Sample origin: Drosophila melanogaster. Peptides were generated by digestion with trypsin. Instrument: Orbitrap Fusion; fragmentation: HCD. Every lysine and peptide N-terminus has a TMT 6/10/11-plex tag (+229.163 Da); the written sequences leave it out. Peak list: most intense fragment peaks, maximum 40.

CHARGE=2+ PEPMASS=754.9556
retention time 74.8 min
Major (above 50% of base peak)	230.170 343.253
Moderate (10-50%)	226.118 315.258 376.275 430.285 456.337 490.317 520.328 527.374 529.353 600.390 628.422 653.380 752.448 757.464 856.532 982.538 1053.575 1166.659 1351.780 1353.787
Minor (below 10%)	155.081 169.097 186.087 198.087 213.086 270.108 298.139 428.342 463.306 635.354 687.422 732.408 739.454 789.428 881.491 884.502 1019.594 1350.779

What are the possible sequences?
LLATEVYNK
ID confidence: 99%

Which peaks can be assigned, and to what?
230.170 [cleaved tag], 343.253 [b1], 376.275 [y1], 456.337 [b2], 757.464 [b5], 653.380 [y3], 527.374 [b3], 315.258 [a1], 490.317 [y2], 856.532 [b6], 1053.575 [y7], 1166.659 [y8], 982.538 [y6], 752.448 [y4], 628.422 [b4], 881.491 [y5], 1019.594 [b7], 428.342 [a2], 739.454 [b5-H2O]

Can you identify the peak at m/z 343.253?
mz=343.253; ion=b1; description=the first residue (L), charge 1+

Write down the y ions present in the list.
y1, y2, y3, y4, y5, y6, y7 and y8.

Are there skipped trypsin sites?
No, none.